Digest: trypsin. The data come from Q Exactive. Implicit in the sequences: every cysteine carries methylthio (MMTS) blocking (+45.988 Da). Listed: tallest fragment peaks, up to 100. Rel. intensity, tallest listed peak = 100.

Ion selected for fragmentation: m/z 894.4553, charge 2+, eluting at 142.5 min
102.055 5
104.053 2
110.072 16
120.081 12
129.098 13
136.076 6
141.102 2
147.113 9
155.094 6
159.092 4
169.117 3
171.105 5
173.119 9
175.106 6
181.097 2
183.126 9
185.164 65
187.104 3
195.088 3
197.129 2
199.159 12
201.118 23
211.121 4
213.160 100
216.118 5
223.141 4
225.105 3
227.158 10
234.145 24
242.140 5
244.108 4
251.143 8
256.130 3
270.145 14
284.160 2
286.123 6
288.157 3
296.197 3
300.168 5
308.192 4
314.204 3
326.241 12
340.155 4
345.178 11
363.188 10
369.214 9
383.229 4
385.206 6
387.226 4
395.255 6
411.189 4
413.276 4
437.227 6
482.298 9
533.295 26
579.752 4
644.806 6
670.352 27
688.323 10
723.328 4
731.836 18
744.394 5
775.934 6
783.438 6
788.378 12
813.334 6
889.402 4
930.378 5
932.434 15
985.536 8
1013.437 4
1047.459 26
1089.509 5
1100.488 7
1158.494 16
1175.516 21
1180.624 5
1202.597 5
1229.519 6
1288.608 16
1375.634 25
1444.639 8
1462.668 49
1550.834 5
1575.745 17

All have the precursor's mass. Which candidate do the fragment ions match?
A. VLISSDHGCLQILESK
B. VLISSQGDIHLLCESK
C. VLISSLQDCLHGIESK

Choice C (VLISSLQDCLHGIESK).

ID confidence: almost certain
Interpreted peaks: y1 147.11, y2 234.15, y3 363.19, y5 533.30, y6 670.35, y7 783.44, y8 932.43, y9 1047.46, y10 1175.52, y11 1288.61, y11 2+ 644.81, y12 1375.63, y12 2+ 688.32, y13 1462.67, y13 2+ 731.84, y14 1575.75, y14 2+ 788.38, b2 213.16, b3 326.24, b4 413.28, y3-H2O 345.18, y10-NH3 1158.49, y10-NH3 2+ 579.75, y13-NH3 2+ 723.33, b5-H2O 482.30, a2 185.16, internal HG 195.09, internal ISS-H2O 270.15, internal ISS 288.16, immonium E 102.06, immonium H 110.07